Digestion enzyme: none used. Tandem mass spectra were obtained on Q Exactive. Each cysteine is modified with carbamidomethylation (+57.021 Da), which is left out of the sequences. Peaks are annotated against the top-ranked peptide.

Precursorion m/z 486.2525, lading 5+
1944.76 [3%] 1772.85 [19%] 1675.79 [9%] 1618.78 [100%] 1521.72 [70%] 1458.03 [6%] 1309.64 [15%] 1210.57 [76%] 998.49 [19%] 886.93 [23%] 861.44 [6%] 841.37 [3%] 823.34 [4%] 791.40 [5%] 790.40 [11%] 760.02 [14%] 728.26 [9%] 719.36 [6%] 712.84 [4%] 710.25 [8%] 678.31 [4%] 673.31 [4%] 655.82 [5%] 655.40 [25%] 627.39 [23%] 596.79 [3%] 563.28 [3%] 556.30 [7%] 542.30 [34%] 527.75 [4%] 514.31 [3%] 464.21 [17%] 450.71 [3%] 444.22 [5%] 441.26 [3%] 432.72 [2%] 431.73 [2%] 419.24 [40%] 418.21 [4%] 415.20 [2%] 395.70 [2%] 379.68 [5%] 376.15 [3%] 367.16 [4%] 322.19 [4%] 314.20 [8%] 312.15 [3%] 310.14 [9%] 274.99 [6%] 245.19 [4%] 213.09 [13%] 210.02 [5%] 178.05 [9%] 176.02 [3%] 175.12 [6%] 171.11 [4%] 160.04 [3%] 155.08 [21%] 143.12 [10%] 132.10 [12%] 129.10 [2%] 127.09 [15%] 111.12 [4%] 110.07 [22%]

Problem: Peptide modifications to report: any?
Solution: Modifications to report: none.

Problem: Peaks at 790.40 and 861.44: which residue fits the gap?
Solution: Peak-to-peak difference 71.04; matches alanine (A), residue mass 71.04.

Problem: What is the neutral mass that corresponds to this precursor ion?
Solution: Multiplying (m/z − 1.00728) by 5 gives a neutral mass of 2426.226 Da.

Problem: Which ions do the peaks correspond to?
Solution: y1+ +R 175.12, y2+ +F 322.19, y3+ +P 419.24, y4+ +H 556.30, y5+ +Y 719.36, y6+ +A 790.40, y6++ 395.70, y7+ +A 861.44, y8+ +H 998.49, y10+ +PD 1210.57, y11+ +V 1309.64, y12++ +D 712.84, y13+ +P 1521.72, y14+ +P 1618.78, y15+ +G 1675.79, y16+ +P 1772.85, y16++ 886.93, b5+ 542.30, y10-H2O++ 596.79, a5+ 514.31, internal PG-CO 127.09, internal LG-CO 143.12, internal PG 155.08, internal LG 171.11, internal PD 213.09, internal PPD 310.14, internal PDV 312.15, internal GPPD 367.16, internal PGPPD 464.21, imm(H) 110.07

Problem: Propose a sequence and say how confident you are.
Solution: SRQLGLPGPPDVPDHAAYHPFR
Confidence in the match: 99%

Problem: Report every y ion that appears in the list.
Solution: y1, y2, y3, y4, y5, y6, y7, y8, y10, y11, y12, y13, y14, y15 and y16.

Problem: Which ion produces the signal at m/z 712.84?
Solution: The ion at m/z 712.84 is y12++, corresponding to the last 12 residues (DVPDHAAYHPFR), charge 2+.

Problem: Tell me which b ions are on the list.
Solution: b5.

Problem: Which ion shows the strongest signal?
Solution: The identity of the m/z 1618.78 peak is y14+: the last 14 residues (PPDVPDHAAYHPFR), charge 1+.